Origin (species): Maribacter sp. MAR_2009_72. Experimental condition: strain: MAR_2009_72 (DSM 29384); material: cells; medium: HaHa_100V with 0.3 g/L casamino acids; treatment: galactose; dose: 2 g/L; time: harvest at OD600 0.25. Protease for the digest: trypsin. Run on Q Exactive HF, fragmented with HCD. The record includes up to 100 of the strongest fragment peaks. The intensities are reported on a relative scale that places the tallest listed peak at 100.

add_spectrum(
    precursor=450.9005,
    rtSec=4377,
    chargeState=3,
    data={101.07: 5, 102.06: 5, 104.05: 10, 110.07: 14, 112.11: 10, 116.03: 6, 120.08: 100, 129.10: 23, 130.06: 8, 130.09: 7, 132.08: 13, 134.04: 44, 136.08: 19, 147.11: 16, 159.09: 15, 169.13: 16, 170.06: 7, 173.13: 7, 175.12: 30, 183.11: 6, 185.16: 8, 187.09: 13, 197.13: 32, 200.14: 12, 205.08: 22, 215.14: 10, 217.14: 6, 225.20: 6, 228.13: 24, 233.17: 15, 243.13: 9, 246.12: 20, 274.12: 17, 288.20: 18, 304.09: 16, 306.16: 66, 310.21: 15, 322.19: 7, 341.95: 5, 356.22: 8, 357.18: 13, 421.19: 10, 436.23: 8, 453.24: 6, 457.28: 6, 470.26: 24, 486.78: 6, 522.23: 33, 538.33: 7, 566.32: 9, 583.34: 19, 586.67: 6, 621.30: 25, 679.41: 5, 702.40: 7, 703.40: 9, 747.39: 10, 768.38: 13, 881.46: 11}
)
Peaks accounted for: Imm-M = 104.05 | Imm-F = 120.08 | Imm-W = 159.09 | y1 = 175.12 | a2 = 246.12 | b2 = 274.12 | y2 = 306.16 | int(PVI) = 310.21 | y3 = 421.19 | int(PVIF) = 457.28 | y4 = 522.23 | y5 = 621.30 | y6 = 768.38 | y7 = 881.46
Peptide call: SWPVIFVTDMR, near certain
Mods: none; Monoisotopic mass: 1349.6802 Da; Precursor error: -0.4 ppm; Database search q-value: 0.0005; Measured neutral mass: 1349.680 Da; Residues whose order the peaks leave open: S1-W2, P3-V4